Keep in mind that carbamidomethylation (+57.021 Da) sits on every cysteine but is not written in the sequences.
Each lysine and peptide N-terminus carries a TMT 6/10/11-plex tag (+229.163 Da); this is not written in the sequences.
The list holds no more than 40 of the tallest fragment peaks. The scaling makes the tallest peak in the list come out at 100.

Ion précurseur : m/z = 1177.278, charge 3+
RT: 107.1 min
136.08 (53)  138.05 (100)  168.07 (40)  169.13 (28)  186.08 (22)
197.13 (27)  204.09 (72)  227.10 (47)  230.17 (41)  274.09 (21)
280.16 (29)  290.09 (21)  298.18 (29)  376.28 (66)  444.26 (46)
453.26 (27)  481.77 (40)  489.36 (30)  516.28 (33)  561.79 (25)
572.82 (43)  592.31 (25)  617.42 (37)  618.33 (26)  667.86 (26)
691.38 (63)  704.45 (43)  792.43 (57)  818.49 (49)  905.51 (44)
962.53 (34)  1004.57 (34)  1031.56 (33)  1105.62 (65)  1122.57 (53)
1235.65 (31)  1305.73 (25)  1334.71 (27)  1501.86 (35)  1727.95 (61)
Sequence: SSSTVTLGCLVSSYMPEPVTVTWNSGALK
Confidence: 99%
Modifications: only the fixed ones
Molecular formula: C150[13C]8H255N35[15N]2O49S2
Theoretical neutral mass: 3528.8250 Da
Explained intensity: 64%
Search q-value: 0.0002
Measured neutral mass: 3528.812 Da
Residues whose order the peaks leave open: S1-T4, S12-M15, P16-E17, P18-V19, T20-V21, G26-A27
Fragment matches:
136.08 imm Y
169.13 internal-PV-CO
197.13 internal-PV
227.10 internal-PE
230.17 whole tag
280.16 internal-PVT-H2O
298.18 internal-PVT
376.28 y1
489.36 y2
592.31 b4
617.42 y4
691.38 b5
704.45 y5
792.43 b6
818.49 y6
905.51 b7
962.53 b8
1004.57 y7
1105.62 y8
1122.57 b9
1235.65 b10
1305.73 y10
1334.71 b11
1501.86 y12
1727.95 y14

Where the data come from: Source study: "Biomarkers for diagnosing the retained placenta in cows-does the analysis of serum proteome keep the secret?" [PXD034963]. The material is from Bos taurus. The study asked whether the serum proteome of dairy cows reveals biomarkers of retained placenta. Serum collected 12-24 h after calving from 9 cows with retained placenta and 6 with physiologic puerperium was compared by TMT-labelled LC-MS/MS, with each run holding five samples plus a pooled internal standard. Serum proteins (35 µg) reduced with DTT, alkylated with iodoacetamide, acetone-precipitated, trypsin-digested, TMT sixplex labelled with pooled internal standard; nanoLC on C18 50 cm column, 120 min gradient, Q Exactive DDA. Sample details: material: serum; time: 12-24 h after calving; mixed groups: retained placenta and physiologic puerperium samples plus pooled internal standard. Protease for the digest: trypsin. Spectrometer: Q Exactive.